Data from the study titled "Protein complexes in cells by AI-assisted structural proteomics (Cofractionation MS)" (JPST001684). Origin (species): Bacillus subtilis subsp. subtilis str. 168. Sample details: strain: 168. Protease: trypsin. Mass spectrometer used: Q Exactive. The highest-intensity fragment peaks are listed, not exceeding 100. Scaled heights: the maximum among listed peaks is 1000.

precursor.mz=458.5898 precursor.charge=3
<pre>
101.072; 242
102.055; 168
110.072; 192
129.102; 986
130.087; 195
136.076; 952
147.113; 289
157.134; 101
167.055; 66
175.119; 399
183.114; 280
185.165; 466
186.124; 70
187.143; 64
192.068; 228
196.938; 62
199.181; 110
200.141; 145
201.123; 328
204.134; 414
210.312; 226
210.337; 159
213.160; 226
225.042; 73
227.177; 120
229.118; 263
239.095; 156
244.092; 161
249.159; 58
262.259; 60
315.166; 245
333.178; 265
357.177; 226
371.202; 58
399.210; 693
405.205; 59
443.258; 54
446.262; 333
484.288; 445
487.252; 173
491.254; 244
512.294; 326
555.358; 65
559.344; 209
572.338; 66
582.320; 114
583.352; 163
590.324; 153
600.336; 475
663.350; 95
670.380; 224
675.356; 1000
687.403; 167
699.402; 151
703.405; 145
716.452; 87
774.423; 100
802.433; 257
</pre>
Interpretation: KN[Deamidated]GVSIVYISHR
Estimated probability: 95%
Theoretical neutral mass: 1372.7463 Da | Precursor mass error: +0.9 ppm | Share of listed intensity explained: 34% | Bonds covered: 6 of 11 | Protein: Ribose import ATP-binding protein RbsA (rbsA, P36947) | Location: 187-198 | Protein's organism: Bacillus subtilis | Neutral mass: 1372.748 Da
Fragment matches: 175.119 is y1, 399.210 is y3, 512.294 is y4, 675.356 is y5, 774.423 is y6, 487.252 is b5, 600.336 is b6, 699.402 is b7, 582.320 is b6-H2O, 572.338 is a6, 110.072 is imm(H), 136.076 is imm(Y)